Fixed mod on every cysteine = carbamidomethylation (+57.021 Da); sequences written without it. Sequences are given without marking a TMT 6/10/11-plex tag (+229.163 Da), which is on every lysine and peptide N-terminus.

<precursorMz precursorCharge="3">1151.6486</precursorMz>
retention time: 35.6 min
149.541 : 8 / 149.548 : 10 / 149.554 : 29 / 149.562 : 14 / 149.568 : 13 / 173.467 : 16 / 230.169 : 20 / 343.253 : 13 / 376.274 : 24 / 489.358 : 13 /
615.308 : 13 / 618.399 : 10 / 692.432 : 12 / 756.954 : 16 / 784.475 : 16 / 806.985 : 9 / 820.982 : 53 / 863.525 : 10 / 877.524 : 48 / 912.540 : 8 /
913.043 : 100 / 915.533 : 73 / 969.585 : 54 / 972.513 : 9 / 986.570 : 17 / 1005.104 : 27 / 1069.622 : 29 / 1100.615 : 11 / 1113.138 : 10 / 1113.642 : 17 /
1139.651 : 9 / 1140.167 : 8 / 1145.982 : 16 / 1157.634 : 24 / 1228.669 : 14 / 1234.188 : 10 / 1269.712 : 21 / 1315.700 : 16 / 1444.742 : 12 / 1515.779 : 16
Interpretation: IAAAIDKLEEQIAIAESAGNAPAEELK
Certainty: 0.99
Lower-ranked matches: nothing close
Modified residues: only the fixed ones; Chemical formula: C144[13C]12H261N34[15N]3O49; Calculated monoisotopic mass: 3451.9383 Da; Error: -4.1 ppm; Explained intensity: 83%; Bond coverage: 18 of 26; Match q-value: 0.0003; From protein: Tubulin-specific chaperone A (CTHT_0054210, G0SBN5); Position in protein: 78-104; Taxon: Chaetomium thermophilum; Neutral mass: 3451.924 Da
Peak labels: 230.169 whole tag; 343.253 b1; 376.274 y1; 489.358 y2; 618.399 y3; 692.432 b9++; 756.954 b10++; 784.475 b6; 820.982 b11++; 877.524 b12++; 913.043 b13++; 915.533 y6; 969.585 b14++; 986.570 y7; 1005.104 b15++; 1069.622 b16++; 1100.615 y8; 1113.138 b17++; 1113.642 b17++ isotope; 1139.651 b18-H2O++; 1145.982 precursor-NH3+++; 1157.634 y9; 1228.669 y10; 1234.188 b20++; 1269.712 b21++; 1315.700 y11; 1444.742 y12; 1515.779 y13

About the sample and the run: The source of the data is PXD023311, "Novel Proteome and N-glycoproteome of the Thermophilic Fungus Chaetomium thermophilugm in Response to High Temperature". The biological material was derived from Thermochaetoides thermophila. Recorded for this sample: strain: CGMCC 3.17990; material: mycelium; medium: CCM medium; time: 3 days growth; temperature: 30, 50 and 55 °C mixed in one TMT set; fraction: 1. Proteolytic enzyme: trypsin. Spectra from Q Exactive Plus, fragmentation method HCD.